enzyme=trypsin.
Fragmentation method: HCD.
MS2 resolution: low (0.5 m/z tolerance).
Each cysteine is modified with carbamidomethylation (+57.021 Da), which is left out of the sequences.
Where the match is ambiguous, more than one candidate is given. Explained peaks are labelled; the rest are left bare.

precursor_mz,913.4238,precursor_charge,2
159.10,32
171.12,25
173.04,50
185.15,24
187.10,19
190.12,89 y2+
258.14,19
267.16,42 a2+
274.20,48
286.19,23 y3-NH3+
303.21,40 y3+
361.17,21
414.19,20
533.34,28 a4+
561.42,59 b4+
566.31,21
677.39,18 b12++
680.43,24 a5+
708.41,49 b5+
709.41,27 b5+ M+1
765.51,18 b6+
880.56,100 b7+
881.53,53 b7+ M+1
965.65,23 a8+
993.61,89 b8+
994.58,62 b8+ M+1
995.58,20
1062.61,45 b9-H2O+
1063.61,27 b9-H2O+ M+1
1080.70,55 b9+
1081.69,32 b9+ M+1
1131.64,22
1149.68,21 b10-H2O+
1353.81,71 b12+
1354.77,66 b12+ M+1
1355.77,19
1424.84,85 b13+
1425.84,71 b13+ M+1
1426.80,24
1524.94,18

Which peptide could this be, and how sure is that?
* FFEHFGDLSSADAVLGN	99%

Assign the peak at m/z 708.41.
The identity of the m/z 708.41 peak is b5+: the first 5 residues (FFEHF), charge 1+.

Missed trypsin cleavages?
Zero missed sites.

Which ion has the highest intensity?
Assignment for m/z 880.56: b7+, i.e. the first 7 residues (FFEHFGD), charge 1+.

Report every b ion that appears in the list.
b4, b5, b6, b7, b8, b9, b12 and b13.